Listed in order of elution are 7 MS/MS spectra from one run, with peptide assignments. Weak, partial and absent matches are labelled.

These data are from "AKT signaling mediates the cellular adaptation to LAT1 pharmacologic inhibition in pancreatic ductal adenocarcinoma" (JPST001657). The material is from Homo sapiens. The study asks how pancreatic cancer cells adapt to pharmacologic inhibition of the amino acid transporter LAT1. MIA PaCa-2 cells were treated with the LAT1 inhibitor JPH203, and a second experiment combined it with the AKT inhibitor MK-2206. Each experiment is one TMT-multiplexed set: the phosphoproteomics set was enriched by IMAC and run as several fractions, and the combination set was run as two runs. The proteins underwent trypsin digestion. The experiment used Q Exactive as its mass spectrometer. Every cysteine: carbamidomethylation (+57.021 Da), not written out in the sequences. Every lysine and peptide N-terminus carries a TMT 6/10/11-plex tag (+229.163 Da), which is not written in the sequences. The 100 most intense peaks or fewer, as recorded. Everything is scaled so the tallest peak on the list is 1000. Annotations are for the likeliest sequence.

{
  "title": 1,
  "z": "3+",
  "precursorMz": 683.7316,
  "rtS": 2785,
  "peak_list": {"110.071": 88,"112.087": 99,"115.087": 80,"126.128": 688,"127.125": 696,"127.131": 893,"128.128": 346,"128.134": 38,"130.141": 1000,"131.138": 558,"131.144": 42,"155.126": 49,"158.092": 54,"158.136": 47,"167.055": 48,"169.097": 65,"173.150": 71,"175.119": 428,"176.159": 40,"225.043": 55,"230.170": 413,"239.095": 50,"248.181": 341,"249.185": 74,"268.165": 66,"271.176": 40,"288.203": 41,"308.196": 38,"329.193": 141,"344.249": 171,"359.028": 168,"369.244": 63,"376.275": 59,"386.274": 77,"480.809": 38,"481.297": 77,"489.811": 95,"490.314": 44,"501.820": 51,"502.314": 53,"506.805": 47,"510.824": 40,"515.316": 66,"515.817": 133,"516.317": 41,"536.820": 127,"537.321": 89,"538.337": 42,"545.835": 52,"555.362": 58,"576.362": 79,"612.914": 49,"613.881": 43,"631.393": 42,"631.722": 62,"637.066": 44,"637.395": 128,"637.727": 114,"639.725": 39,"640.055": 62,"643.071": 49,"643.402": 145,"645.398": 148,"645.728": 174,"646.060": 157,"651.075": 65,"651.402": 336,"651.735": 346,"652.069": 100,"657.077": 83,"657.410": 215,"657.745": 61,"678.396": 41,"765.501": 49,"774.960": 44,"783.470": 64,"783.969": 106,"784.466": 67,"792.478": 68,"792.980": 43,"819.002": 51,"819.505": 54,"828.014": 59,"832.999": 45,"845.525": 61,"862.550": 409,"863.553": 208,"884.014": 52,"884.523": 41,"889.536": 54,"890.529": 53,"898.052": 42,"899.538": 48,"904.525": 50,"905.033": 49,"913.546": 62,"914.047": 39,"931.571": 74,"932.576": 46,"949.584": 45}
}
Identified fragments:
175.119,y1 +R
288.203,y2 +I
555.362,y5 +PAV
765.501,y7 +PL
862.550,y8 +P
386.274,b1 +R
510.824,b6(2+)
158.092,y1-17
271.176,y2-17
538.337,y5-17
845.525,y8-17
931.571,y9-98
783.470,y14-98(2+)
501.820,b6-18(2+)
502.314,b6-17(2+)
651.075,prec-98(3+)
268.165,int PAV
308.196,int PPL
112.087,R-17 immonium
230.170,intact tag
126.128,reporter ion
127.125,reporter ion
127.131,reporter ion
128.128,reporter ion
128.134,reporter ion
130.141,reporter ion
131.138,reporter ion
131.144,reporter ion
783.969,y14-98(2+)+i
784.466,y14-98(2+)+2i
863.553,y8+i
932.576,y9-98+i
Proposed sequence: RPQRPRS[Phospho]PPLPAVIR
Assignment confidence: 0.99
Also possible: -
Order not fixed by the main ion series: P2-R6, P9-L10, P11-V13

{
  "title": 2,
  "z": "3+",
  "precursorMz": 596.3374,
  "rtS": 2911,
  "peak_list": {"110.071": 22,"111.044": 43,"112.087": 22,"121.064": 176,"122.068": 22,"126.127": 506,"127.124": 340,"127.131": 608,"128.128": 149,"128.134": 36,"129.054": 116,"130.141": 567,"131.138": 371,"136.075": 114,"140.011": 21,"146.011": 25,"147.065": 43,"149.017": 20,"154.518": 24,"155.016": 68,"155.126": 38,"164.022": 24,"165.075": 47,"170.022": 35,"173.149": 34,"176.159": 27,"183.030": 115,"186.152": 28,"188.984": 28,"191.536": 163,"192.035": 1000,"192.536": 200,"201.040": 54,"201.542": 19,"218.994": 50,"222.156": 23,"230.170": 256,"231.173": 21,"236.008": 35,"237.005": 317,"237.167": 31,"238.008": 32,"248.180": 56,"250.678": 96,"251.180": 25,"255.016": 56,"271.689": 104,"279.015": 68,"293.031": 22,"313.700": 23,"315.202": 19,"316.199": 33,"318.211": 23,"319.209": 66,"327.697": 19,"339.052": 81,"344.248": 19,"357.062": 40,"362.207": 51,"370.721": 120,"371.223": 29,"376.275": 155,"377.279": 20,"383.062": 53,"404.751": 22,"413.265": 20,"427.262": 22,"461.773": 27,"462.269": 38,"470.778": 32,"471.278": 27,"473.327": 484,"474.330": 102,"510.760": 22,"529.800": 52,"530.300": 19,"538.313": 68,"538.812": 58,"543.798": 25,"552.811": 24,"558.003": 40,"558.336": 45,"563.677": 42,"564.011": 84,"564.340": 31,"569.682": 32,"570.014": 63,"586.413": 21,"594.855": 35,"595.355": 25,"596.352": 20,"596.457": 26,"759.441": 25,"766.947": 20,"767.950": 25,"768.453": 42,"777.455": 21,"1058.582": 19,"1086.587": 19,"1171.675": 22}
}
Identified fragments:
376.275,y1 +K
473.327,y2 +P
237.167,y2(2+)
586.413,y3 +I
271.689,b2(2+) +RR
327.697,b3-17(2+)
370.721,b4-98(2+)
427.262,b5-98(2+)
470.778,b6-98(2+)
510.760,b6-18(2+)
563.677,prec-98(3+)
112.087,R-17 immonium
136.075,Y immonium
230.170,intact tag
126.127,reporter ion
127.124,reporter ion
127.131,reporter ion
128.128,reporter ion
128.134,reporter ion
130.141,reporter ion
131.138,reporter ion
231.173,intact tag+i
371.223,b4-98(2+)+i
377.279,y1+i
471.278,b6-98(2+)+i
474.330,y2+i
564.011,prec-98(3+)+i
564.340,prec-98(3+)+2i
Proposed sequence: RRES[Phospho]LSYIPK
Assignment confidence: 0.99
Also possible: -
Order not fixed by the main ion series: R1-R2, E3-Y7

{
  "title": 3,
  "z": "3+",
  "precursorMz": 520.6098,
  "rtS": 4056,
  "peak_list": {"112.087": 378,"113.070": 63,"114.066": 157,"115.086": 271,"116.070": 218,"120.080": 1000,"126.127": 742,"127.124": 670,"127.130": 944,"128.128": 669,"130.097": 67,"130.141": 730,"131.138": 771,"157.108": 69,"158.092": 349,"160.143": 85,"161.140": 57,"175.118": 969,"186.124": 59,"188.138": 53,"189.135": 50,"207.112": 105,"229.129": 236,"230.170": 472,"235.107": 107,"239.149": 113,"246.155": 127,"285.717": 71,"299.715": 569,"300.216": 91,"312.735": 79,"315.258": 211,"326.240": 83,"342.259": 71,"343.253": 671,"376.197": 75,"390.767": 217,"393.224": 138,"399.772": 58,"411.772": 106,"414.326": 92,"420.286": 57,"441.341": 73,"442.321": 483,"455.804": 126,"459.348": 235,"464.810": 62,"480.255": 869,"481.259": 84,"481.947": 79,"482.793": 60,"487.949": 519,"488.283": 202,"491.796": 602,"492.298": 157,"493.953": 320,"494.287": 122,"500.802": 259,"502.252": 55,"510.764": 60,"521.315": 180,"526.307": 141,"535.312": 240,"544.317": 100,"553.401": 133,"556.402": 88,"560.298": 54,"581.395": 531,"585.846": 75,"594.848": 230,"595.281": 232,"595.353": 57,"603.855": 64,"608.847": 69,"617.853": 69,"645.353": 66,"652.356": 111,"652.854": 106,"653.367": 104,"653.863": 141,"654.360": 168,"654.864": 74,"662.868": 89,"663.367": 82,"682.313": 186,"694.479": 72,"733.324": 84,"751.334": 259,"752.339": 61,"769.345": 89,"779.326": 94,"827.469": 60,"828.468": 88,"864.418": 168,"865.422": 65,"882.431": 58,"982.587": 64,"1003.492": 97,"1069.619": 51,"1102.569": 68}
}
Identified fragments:
175.118,y1 +R
246.155,y2 +A
393.224,y3 +F
480.255,y4 +S
595.281,y5 +D
682.313,y6 +S
343.253,b1 +L
442.321,b2 +V
299.715,b3(2+) +R
157.108,y1-18
158.092,y1-17
229.129,y2-17
376.197,y3-17
751.334,y7-98
864.418,y8-98
510.764,y9-98(2+)
560.298,y10-98(2+)
581.395,b3-17
694.479,b4-17
390.767,b5-98(2+)
982.587,b7-98
491.796,b7-98(2+)
1069.619,b8-98
535.312,b8-98(2+)
608.847,b9-98(2+)
315.258,a1
414.326,a2
487.949,prec-98(3+)
207.112,int SF-28
235.107,int SF
112.087,R-17 immonium
120.080,F immonium
230.170,intact tag
126.127,reporter ion
127.124,reporter ion
127.130,reporter ion
128.128,reporter ion
130.141,reporter ion
131.138,reporter ion
300.216,b3(2+)+i
481.259,y4+i
488.283,prec-98(3+)+i
492.298,b7-98(2+)+i
752.339,y7-98+i
865.422,y8-98+i
Proposed sequence: LVRLS[Phospho]SDSFAR
Assignment confidence: 0.98
Also possible: -
Order not fixed by the main ion series: L4-S5

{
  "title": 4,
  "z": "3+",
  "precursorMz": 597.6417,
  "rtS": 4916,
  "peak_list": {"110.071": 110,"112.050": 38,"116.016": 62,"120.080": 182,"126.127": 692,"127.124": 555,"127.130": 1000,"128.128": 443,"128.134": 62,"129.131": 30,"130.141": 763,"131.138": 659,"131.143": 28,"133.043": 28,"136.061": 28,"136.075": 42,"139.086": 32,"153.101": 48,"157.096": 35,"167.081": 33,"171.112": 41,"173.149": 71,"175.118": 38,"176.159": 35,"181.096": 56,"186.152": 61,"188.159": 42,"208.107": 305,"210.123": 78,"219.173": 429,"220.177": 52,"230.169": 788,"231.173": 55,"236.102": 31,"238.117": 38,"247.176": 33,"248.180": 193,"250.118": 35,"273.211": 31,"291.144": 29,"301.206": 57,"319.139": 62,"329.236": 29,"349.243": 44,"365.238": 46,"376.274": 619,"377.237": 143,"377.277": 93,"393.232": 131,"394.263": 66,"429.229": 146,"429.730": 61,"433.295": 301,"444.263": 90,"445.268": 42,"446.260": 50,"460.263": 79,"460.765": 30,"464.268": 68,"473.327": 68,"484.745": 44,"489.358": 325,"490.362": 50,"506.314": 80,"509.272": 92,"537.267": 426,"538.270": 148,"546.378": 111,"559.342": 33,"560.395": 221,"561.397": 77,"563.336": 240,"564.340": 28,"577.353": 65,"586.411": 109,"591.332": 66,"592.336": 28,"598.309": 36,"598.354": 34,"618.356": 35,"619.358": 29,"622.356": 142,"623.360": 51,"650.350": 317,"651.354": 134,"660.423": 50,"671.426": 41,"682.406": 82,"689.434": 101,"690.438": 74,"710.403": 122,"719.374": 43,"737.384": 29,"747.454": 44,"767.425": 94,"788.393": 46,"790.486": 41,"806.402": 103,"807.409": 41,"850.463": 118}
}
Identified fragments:
376.274,y1 +K
489.358,y2 +L
560.395,y3 +A
689.434,y4 +E
790.486,y5 +T
377.237,b1 +F
537.267,b2 +C
650.350,b3 +L
737.384,b4 +S
671.426,y4-18
719.374,b4-18
806.402,b5-98
349.243,a1
509.272,a2
622.356,a3
120.080,F immonium
133.043,C(cam) immonium
230.169,intact tag
126.127,reporter ion
127.124,reporter ion
127.130,reporter ion
128.128,reporter ion
128.134,reporter ion
129.131,reporter ion
130.141,reporter ion
131.138,reporter ion
131.143,reporter ion
231.173,intact tag+i
377.277,y1+i
490.362,y2+i
538.270,b2+i
561.397,y3+i
623.360,a3+i
651.354,b3+i
690.438,y4+i
807.409,b5-98+i
Proposed sequence: FCLSS[Phospho]PTEALK
Assignment confidence: 0.95
Also possible: -
Order not fixed by the main ion series: S5-P6

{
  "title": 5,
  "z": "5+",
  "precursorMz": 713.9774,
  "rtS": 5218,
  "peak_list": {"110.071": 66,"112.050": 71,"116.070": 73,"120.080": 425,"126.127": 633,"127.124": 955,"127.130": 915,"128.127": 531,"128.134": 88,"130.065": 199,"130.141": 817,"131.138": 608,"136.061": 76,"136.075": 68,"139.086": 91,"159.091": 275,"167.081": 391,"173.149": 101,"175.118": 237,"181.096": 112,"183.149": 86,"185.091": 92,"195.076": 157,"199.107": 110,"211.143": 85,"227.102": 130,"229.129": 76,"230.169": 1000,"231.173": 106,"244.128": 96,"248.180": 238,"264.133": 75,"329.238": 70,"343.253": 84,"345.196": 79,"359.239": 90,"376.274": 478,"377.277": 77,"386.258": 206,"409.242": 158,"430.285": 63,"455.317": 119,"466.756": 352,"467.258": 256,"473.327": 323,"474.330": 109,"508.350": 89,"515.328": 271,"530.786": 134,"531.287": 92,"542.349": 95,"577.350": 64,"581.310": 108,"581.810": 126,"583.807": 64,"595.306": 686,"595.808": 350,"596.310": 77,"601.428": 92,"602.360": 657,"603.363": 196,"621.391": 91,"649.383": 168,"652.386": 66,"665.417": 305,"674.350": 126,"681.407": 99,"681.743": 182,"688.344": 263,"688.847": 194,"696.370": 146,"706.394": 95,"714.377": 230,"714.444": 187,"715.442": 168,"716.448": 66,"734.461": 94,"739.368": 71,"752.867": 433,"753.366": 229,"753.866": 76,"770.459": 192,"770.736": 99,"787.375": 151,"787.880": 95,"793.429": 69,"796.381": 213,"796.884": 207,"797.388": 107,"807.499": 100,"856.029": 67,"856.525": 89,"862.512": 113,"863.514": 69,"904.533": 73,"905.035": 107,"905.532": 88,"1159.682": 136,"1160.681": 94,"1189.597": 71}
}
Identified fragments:
175.118,y1 +R
359.239,y3 +IA
515.328,y5 +GV
602.360,y6 +S
862.512,y8 +FI
1159.682,y11 +PTV
807.499,y13(2+) +PK
856.029,y14(2+) +P
345.196,b1 +D
409.242,b3(2+) +KD
466.756,b4(2+) +D
530.786,b5(2+) +Q
1189.597,b6 +E
595.306,b6(2+)
688.344,b7(2+) +W
752.867,b8(2+) +E
796.381,b9(2+) +S
229.129,y2-17
787.375,b9-18(2+)
244.128,int SGV
120.080,F immonium
159.091,W immonium
230.169,intact tag
126.127,reporter ion
127.124,reporter ion
127.130,reporter ion
128.127,reporter ion
128.134,reporter ion
130.141,reporter ion
131.138,reporter ion
231.173,intact tag+i
467.258,b4(2+)+i
531.287,b5(2+)+i
595.808,b6(2+)+i
596.310,b6(2+)+2i
603.363,y6+i
688.847,b7(2+)+i
753.366,b8(2+)+i
753.866,b8(2+)+2i
787.880,b9-18(2+)+i
796.884,b9(2+)+i
797.388,b9(2+)+2i
856.525,y14(2+)+i
863.514,y8+i
1160.681,y11+i
Proposed sequence: DKDDQEWESPS[Phospho]PPKPTVFISGVIAR
Assignment confidence: 0.60
Also possible: DKDDQEWES[Phospho]PSPPKPTVFISGVIAR [0.40]
Same sequence; the site is what is uncertain.

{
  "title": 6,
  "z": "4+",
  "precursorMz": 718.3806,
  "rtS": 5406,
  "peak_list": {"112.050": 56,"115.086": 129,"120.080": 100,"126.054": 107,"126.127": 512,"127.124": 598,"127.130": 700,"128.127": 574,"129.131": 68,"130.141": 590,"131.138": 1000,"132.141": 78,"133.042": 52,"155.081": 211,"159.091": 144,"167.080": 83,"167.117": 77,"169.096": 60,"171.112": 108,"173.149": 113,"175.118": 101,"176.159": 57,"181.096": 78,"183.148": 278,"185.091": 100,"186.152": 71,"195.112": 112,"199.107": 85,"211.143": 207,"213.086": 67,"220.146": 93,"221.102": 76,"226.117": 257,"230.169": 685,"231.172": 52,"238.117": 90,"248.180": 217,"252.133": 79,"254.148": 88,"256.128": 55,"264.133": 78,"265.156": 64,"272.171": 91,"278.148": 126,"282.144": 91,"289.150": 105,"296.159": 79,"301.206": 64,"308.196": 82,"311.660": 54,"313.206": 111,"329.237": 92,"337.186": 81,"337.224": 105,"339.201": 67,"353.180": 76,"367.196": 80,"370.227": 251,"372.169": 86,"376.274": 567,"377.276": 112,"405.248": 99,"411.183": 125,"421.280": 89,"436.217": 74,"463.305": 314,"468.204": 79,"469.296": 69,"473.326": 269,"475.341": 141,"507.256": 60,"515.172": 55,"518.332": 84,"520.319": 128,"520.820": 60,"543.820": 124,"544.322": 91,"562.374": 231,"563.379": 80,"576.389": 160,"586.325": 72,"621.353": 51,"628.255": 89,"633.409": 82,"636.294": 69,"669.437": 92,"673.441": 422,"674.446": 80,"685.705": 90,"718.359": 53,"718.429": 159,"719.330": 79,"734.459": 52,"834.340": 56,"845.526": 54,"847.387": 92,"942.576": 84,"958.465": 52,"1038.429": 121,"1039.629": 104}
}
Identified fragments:
376.274,y1 +K
463.305,y2 +S
576.389,y3 +L
673.441,y4 +P
337.224,y4(2+)
845.526,y6 +TA
942.576,y7 +P
1039.629,y8 +P
520.319,y8(2+)
411.183,b1 +T[Phospho]
1038.429,b6
254.148,int PGV
278.148,int TPP-18
296.159,int TPP
339.201,int LPQ
367.196,int PPTA
515.172,int PPCC
628.255,int PPCCL
133.042,C(cam) immonium
230.169,intact tag
126.127,reporter ion
127.124,reporter ion
127.130,reporter ion
128.127,reporter ion
129.131,reporter ion
130.141,reporter ion
131.138,reporter ion
132.141,reporter ion+i
231.172,intact tag+i
377.276,y1+i
520.820,y8(2+)+i
674.446,y4+i
Proposed sequence: T[Phospho]PPCCLPQIPGVTTPPTAPLSK
Assignment confidence: 0.99
Also possible: -
Order not fixed by the main ion series: P2-L6, P7-T14, T17-A18

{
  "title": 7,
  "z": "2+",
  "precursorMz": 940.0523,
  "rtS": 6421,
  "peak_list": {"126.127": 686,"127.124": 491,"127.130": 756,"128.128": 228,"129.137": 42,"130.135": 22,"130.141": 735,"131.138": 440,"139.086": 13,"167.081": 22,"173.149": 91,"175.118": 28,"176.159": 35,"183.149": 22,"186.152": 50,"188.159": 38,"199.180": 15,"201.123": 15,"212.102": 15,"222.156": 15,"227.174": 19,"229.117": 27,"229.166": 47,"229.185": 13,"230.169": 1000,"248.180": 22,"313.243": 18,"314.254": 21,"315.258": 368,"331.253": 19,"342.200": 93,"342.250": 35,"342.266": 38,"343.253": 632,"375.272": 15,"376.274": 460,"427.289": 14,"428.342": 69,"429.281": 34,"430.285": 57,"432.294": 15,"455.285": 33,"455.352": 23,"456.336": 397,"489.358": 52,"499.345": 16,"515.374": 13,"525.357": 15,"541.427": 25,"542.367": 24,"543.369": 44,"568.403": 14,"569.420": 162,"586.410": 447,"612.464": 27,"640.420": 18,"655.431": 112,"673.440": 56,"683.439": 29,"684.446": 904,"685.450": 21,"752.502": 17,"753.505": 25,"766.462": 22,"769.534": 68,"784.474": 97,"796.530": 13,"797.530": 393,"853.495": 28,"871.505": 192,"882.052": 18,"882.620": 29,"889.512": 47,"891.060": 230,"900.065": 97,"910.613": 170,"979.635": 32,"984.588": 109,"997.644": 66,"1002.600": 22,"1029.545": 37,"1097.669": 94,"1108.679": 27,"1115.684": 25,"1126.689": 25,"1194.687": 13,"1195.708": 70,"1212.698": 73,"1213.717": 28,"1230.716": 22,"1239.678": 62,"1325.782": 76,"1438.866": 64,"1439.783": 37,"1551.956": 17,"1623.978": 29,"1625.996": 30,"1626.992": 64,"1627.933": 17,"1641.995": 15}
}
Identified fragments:
376.274,y1 +K
489.358,y2 +I
586.410,y3 +P
343.253,b1 +I
456.336,b2 +I
569.420,b3 +L
684.446,b4 +D
797.530,b5 +L
910.613,b6 +I
997.644,b7 +S
1126.689,b8 +E
568.403,y3-18
655.431,y4-98
784.474,y5-98
871.505,y6-98
984.588,y7-98
1097.669,y8-98
1212.698,y9-98
1325.782,y10-98
1438.866,y11-98
979.635,b7-18
1108.679,b8-18
1195.708,b9-98
315.258,a1
428.342,a2
541.427,a3
769.534,a5
882.620,a6
891.060,prec-98(2+)
199.180,int IL-28
201.123,int IS
227.174,int IL
229.117,int LD
342.200,int ILD
455.285,int ILDL
230.169,intact tag
126.127,reporter ion
127.124,reporter ion
127.130,reporter ion
128.128,reporter ion
129.137,reporter ion
130.135,reporter ion
130.141,reporter ion
131.138,reporter ion
685.450,b4+i
Proposed sequence: IILDLISES[Phospho]PIK
Assignment confidence: 0.85
Also possible: IILDLIS[Phospho]ESPIK [0.10]
Same sequence; the site is what is uncertain.
Order not fixed by the main ion series: none